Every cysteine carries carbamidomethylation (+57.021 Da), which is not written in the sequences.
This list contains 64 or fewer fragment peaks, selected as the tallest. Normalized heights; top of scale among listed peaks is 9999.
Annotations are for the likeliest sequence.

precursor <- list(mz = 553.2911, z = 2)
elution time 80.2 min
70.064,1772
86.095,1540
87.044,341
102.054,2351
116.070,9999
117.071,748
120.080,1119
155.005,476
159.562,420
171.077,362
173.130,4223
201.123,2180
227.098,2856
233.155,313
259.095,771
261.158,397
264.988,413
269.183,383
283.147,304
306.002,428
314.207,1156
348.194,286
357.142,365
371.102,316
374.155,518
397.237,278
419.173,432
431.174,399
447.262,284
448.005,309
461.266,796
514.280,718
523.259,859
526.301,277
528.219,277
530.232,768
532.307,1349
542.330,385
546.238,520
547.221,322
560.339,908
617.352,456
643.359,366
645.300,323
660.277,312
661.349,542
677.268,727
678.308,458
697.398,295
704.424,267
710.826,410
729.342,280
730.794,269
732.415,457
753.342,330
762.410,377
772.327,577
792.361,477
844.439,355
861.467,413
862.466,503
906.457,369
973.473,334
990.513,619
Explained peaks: y1 (116.070), y3 (374.155), y5 (546.238), y6 (645.300), b2 (201.123), b3 (314.207), b5 (560.339), b7 (732.415), b8 (861.467), b9 (990.513), b5-18 (542.330), a2 (173.130), int LF (261.158), int TAEE (431.174), Imm-P (70.064), Imm-L/I (86.095), Imm-E (102.054), Imm-F (120.080)
Ranking:
* SILFVTAEEP (confidence 99%)
Monoisotopic mass: 1104.5703 Da; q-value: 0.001; Measured neutral mass: 1104.568 Da; Cleavage: one end was not made by the enzyme; Residues the ladder does not order: S1-I2, T6-A7

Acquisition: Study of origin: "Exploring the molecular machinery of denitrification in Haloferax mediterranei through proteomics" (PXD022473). Species of origin: Haloferax mediterranei ATCC 33500. Sample conditions: strain: R-4 (ATCC 33500); material: membrane fraction (detergent micelles); genotype: wild type; treatment: anaerobic with 50 mM nitrate (denitrifying); time: 6 days anaerobic incubation; medium: 20% salt water with 0.5% yeast extract; extract: Triton X-100 solubilised membrane proteins; method: reversed-phase peptide LC, positive ESI QTOF, Auto MS/MS. The sample was digested using trypsin. The method of fragmentation was CID.